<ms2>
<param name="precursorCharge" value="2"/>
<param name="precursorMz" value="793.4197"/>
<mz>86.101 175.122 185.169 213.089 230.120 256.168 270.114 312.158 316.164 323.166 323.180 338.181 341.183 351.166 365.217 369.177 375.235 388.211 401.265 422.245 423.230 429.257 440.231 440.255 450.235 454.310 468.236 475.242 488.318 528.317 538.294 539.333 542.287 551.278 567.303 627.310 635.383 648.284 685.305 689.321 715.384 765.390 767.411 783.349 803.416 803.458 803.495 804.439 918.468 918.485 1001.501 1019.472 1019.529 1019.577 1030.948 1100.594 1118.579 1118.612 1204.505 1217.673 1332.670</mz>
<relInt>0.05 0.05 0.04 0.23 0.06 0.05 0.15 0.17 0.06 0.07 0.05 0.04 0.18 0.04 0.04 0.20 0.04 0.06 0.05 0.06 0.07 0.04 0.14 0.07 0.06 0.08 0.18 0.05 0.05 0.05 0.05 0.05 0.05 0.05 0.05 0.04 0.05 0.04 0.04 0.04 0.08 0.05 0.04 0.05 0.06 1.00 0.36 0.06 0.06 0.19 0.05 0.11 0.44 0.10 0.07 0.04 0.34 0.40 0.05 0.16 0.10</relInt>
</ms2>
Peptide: VGPDVVTDPAFLVTR, probability 99%
Chemical formula: C72H116N18O22 | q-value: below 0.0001
Identified fragments: [(375.24, "y3"), (488.32, "y4"), (635.38, "y5"), (803.46, "y7"), (918.49, "y8"), (1019.53, "y9"), (1118.61, "y10"), (1217.67, "y11"), (715.38, "y13^2+"), (369.18, "b4"), (468.24, "b5"), (567.30, "b6"), (1100.59, "y10-H2O"), (351.17, "b4-H2O"), (450.24, "b5-H2O"), (765.39, "b8-H2O"), (341.18, "a4")]

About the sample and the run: Sample from Homo sapiens. Conditions of this sample: strain: induced pluripotent stem cell line 606A1, passage 46; material: cell lysate. Protease used: trypsin. The data come from TripleTOF 5600.